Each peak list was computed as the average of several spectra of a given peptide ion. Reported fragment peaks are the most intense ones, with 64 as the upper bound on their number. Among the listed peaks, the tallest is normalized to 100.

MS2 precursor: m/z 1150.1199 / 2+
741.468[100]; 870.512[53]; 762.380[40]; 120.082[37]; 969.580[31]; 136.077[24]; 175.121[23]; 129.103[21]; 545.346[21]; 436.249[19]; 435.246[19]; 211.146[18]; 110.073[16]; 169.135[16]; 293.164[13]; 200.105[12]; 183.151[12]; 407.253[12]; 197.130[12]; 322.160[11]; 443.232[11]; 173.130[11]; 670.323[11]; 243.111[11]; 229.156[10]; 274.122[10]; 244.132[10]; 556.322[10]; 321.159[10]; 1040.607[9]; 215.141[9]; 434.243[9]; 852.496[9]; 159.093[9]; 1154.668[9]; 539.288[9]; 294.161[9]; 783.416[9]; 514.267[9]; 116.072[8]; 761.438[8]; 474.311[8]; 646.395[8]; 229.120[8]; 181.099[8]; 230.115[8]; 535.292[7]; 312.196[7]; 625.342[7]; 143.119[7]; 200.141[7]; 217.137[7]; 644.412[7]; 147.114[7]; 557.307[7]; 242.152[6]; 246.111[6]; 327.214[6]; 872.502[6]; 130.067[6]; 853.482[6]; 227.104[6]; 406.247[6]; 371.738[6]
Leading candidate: SGTPTLM(ox)ISIQNAVEPVASLVR (0.99)
Modifications: oxidation on M7
Formula: C99H171N27O33S
Monoisotopic mass: 2298.2253 Da
Matched intensity: 36%
Bonds covered: 10 of 21
Order not fixed by the main ion series: S1-T3, P4-Q11, S19-V21
Peak identities: 175.121 -> y1+ | 246.111 -> b3+ | 312.196 -> int(PTL) | 443.232 -> int(SIQN) | 474.311 -> y4+ | 539.288 -> b6-H2O+ | 545.346 -> y5+ | 644.412 -> y6+ | 741.468 -> y7+ | 852.496 -> y8-H2O+ | 853.482 -> y8-NH3+ | 870.512 -> y8+ | 969.580 -> y9+ | 1040.607 -> y10+ | 1154.668 -> y11+

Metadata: Sample source (organism): Escherichia coli. The data were collected using HCD fragmentation.